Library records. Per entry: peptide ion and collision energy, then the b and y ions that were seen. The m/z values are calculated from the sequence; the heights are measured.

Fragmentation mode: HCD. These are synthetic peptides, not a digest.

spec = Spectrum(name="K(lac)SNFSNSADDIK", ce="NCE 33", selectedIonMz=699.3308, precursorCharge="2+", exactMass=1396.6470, moz=np.array([147.113,260.197,288.155,375.224,402.198,490.251,549.267,561.288,648.320,762.363,849.395,996.463,1110.506,1197.538]), rel=np.array([0.633,0.515,0.668,0.303,0.580,0.256,0.267,0.207,0.346,0.305,1.000,0.545,0.865,0.688]), ion=["y1","y2","b2","y3","b3","y4","b4","y5","y6","y7","y8","y9","y10","y11"])

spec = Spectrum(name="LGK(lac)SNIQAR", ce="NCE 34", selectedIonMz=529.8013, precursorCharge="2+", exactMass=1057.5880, moz=np.array([171.113,175.119,246.156,343.198,371.229,374.215,444.749,458.261,473.259,487.299,572.304,601.342,685.388,688.374,888.490,945.511]), rel=np.array([0.055,0.111,0.136,0.003,0.229,0.193,0.076,0.026,0.015,0.116,0.021,0.261,0.009,1.000,0.182,0.532]), ion=["b2","y1","y2","b6(2+)","b3","y3","y7(2+)","b4","y8(2+)","y4","b5","y5","b6","y6","y7","y8"])

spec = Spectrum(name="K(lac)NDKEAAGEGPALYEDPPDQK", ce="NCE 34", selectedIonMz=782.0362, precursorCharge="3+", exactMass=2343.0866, moz=np.array([147.113,244.129,275.171,390.198,430.193,443.717,487.251,536.749,558.288,584.304,620.794,636.809,687.331,699.331,758.352,758.368,828.373,829.389,829.405,886.427,991.437,1015.469,1015.471,1072.491,1072.493,1104.521,1175.558,1240.580,1272.611,1353.664]), rel=np.array([0.038,0.015,0.058,0.016,0.016,0.018,0.087,0.035,0.015,1.000,0.016,0.016,0.029,0.057,0.058,0.058,0.065,0.089,0.089,0.044,0.148,0.069,0.069,0.197,0.197,0.052,0.030,0.087,0.024,0.035]), ion=["y1","y4(2+)","y2","y3","b3","b8(2+)","y4","b10(2+)","b4","y5","b12(2+)","y11(2+)","b5","y6","y14(2+)","b6","y7","y16(2+)","b7","b8","y8","b9","y19(2+)","b10","y20(2+)","y9","y10","b12","y11","b13"])

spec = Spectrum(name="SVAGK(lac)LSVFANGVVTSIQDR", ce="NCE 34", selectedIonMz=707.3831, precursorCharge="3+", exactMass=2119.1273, moz=np.array([175.119,187.108,258.145,290.146,315.166,418.204,481.271,515.282,531.289,580.307,602.322,618.321,628.366,715.398,719.368,818.437,917.505,974.527,1088.569,1159.607,1203.637]), rel=np.array([0.453,0.212,0.257,0.042,0.185,0.156,0.046,0.042,0.105,0.044,0.040,0.371,0.061,0.041,0.814,1.000,0.070,0.135,0.104,0.039,0.049]), ion=["y1","b2","b3","y2","b4","y3","b9(2+)","b5","y4","y11(2+)","b12(2+)","y5","b6","b7","y6","y7","y8","y9","y10","y11","b12"])

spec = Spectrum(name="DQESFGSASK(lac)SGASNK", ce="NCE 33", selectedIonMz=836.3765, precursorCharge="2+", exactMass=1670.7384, moz=np.array([147.113,244.093,261.156,348.188,373.135,419.225,460.167,476.246,563.278,763.394,850.427,921.464,1008.496,1065.517,1212.585,1299.618,1428.660]), rel=np.array([0.082,1.000,0.099,0.249,0.279,0.081,0.113,0.284,0.504,0.139,0.441,0.238,0.218,0.709,0.272,0.302,0.119]), ion=["y1","b2","y2","y3","b3","y4","b4","y5","y6","y7","y8","y9","y10","y11","y12","y13","y14"])